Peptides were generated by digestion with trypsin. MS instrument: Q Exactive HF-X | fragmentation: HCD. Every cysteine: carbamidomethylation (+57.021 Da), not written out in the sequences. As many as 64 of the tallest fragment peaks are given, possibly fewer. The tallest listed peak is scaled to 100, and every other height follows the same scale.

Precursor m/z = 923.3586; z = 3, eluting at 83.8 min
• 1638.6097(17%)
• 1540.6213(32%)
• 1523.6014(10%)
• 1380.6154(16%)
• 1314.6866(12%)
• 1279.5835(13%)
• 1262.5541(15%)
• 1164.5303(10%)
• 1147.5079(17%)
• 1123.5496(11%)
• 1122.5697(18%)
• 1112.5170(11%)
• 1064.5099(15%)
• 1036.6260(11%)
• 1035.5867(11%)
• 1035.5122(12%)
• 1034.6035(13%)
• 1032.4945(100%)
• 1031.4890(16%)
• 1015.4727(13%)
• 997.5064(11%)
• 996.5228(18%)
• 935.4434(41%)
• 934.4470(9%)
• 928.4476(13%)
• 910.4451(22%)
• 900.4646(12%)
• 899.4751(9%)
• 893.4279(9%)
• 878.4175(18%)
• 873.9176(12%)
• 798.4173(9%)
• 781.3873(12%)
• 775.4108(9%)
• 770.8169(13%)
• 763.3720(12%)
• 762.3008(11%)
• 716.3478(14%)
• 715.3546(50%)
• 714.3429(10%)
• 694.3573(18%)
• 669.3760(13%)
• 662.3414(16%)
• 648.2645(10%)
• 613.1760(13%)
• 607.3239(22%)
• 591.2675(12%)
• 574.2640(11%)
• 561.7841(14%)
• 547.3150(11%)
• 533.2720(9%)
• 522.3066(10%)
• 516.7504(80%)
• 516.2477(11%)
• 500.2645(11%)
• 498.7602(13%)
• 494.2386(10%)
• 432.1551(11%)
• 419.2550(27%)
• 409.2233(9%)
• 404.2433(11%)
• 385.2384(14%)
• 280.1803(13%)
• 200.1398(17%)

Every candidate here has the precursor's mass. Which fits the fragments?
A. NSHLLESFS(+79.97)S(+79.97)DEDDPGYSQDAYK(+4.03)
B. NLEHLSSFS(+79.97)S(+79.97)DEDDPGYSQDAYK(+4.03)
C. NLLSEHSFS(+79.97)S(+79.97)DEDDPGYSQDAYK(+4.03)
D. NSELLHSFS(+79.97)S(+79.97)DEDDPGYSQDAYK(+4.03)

Candidate B: NLEHLSSFS(+79.97)S(+79.97)DEDDPGYSQDAYK(+4.03). Match counts for b and y ions: 13 for A, 15 for B, 13 for C and 13 for D.

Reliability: probable
Assigned peaks: 1032.4945: y9 | 516.7504: y9++ | 715.3546: y6 | 935.4434: y8 | 910.4451: b8-H2O | 607.3239: b5 | 878.4175: y7 | 694.3573: b6 | 1638.6097: b14-H3PO4 | 200.1398: a2 | 1147.5079: y10 | 1262.5541: y11 | 385.2384: y3 | 1015.4727: y9-NH3 | 928.4476: b8 | 763.3720: b7-H2O | 781.3873: b7 | 574.2640: y10++ | 762.3008: b13-H3PO4++ | 500.2645: y4 | 648.2645: PGYSQD internal | 494.2386: b4